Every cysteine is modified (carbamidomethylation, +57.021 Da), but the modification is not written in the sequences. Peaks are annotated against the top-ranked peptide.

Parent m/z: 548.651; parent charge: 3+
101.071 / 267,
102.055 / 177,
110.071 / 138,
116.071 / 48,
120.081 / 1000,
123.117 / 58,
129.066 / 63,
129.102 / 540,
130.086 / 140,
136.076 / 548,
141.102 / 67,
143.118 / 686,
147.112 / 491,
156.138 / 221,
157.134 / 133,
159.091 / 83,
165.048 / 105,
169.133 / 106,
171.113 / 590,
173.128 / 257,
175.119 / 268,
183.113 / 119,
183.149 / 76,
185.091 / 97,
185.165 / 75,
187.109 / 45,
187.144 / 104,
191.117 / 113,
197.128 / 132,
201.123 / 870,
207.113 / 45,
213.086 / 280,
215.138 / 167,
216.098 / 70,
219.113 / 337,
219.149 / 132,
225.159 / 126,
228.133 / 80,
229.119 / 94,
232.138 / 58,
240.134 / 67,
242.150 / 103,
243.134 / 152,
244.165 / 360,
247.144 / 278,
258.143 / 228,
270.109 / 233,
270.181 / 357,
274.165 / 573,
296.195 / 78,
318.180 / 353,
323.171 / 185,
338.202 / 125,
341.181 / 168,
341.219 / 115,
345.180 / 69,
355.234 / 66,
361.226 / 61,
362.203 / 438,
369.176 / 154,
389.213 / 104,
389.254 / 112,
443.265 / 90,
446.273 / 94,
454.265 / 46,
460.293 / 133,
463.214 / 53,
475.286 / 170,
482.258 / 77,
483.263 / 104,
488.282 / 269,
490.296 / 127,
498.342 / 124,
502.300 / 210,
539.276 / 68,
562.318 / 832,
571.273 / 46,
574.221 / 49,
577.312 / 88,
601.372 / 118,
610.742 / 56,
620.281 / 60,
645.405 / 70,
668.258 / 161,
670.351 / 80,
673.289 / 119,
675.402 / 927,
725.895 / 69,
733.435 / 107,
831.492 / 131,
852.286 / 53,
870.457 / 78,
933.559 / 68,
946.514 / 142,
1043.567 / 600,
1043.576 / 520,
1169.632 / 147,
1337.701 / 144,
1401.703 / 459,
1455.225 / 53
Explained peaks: 147.112 [y1]; 362.203 [y3]; 475.286 [y4]; 562.318 [y5]; 675.402 [y6]; 338.202 [y6++]; 831.492 [y8]; 946.514 [y9]; 1043.576 [y10]; 171.113 [b2]; 270.181 [b3]; 488.282 [b5]; 601.372 [b6]; 129.102 [y1-H2O]; 130.086 [y1-NH3]; 258.143 [y2-NH3]; 345.180 [y3-NH3]; 143.118 [a2]; 460.293 [a5]; 270.109 [internal PDG]; 318.180 [internal VFA]; 369.176 [internal PDGV]; 482.258 [internal PDGVL]; 101.071 [imm Q]; 120.081 [imm F]
First choice: GLVFAIPDGVLSLSQK (near certain)
Calculated mass: 1642.9294 Da; Explained intensity: 45%; From protein: Basement membrane-specific heparan sulfate proteoglycan core protein isoform X1 (hspg2, A0A8M9PWV8); Residues: 478-493; Organism: Danio rerio; Order not shown by the fragments: G1-L2, F4-A5, G9-V10, S14-Q15

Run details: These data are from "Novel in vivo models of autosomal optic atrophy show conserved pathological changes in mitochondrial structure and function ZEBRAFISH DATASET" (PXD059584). The origin of the sample is Danio rerio. The study tests how loss of Opa1, the gene behind autosomal optic atrophy, affects mitochondrial proteins in vivo, using zebrafish opa1 crispant larvae. Heads of opa1 crispant and buffer-injected control larvae at about 123 hours post fertilisation were compared by label-free proteomics. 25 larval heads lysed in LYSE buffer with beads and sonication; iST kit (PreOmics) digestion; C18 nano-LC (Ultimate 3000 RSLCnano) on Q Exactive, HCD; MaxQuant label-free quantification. The peptides result from digestion with trypsin. The instrument in this experiment was Q Exactive. Multiply charged fragments may be listed at their singly charged m/z, since the data were charge-deconvoluted.